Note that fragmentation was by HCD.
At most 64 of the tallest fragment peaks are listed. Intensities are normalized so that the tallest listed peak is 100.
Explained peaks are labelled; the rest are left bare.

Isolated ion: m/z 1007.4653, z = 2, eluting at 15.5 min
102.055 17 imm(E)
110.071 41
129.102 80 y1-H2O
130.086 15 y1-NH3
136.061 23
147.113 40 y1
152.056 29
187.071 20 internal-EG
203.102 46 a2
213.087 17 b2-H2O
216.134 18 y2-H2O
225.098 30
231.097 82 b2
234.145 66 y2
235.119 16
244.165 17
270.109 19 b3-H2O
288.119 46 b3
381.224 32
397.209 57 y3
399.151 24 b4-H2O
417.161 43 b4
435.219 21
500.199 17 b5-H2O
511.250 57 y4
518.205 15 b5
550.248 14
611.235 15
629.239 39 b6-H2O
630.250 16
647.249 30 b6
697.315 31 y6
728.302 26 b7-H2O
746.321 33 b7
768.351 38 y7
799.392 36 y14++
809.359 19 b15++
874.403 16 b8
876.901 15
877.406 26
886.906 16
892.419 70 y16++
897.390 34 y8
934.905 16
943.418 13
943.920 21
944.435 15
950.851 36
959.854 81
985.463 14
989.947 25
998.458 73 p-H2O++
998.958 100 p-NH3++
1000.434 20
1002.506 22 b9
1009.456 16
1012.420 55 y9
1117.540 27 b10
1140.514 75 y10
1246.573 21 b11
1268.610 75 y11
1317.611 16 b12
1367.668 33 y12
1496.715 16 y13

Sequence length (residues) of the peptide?
It has 18 residues.

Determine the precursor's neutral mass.
With 1.00728 as the proton mass, (m/z − 1.00728) × 2 = 2012.916 Da.

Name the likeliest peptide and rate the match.
TEGETEVKKDEAGENYSK - 0.99